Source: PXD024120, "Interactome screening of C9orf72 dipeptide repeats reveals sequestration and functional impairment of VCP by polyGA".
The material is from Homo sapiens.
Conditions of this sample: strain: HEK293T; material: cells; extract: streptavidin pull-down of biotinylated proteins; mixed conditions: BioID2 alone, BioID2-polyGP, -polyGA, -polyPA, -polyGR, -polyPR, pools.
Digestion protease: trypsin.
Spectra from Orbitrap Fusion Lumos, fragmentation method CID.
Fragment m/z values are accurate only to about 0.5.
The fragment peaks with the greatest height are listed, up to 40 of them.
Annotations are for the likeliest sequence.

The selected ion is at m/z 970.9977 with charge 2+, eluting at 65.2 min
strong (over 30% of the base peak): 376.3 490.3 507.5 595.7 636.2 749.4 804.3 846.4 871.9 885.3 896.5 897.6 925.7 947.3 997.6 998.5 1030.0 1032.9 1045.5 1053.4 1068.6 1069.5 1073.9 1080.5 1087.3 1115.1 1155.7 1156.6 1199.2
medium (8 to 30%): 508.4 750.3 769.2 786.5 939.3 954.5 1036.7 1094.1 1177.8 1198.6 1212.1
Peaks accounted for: 376.3 y1, 636.2 y3, 749.4 y4, 896.5 y5, 997.6 y6, 1068.6 y7, 1155.7 y8, 786.5 b8, 1045.5 b11, 769.2 b8-NH3, 750.3 y4 M+1, 998.5 y6 M+1, 1069.5 y7 M+1
Top candidate: SLGGNDELSATFLEMK[TMT6plex] (confidence 99%)
Modifications: a TMT 6/10/11-plex tag on K16; Molecular formula: C81[13C]4H138N19[15N]O29S; Theoretical neutral mass: 1939.9764 Da; Mass error: +2.3 ppm; Intensity explained: 38%; Bonds covered: 7 of 15